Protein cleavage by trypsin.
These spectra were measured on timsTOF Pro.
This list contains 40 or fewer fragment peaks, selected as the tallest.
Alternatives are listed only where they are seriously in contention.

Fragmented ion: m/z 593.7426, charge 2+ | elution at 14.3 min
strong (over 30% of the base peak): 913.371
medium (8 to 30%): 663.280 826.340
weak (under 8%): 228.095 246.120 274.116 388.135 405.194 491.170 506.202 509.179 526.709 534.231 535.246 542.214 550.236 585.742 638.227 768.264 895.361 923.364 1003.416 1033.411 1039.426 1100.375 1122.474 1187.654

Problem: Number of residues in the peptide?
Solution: 9 residues.

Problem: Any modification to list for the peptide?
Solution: No modification to report.

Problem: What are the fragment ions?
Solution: {"913.371": "y7", "826.340": "y6", "663.280": "y5", "534.231": "y4", "274.116": "b2", "895.361": "y7-H2O", "246.120": "a2", "405.194": "y3", "506.202": "b4-H2O", "388.135": "int(EEE)"}

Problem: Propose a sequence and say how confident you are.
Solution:
1) SWSYEEEEK: 0.99

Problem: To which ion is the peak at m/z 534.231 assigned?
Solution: That peak, m/z 534.231, is y4: the last 4 residues (EEEK), charge 1+.

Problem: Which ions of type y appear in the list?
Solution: y3, y4, y5, y6 and y7.

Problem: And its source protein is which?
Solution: PABS domain-containing protein (PDIGIT_LOCUS5701, A0A9W4XIA6), residues 310 to 318.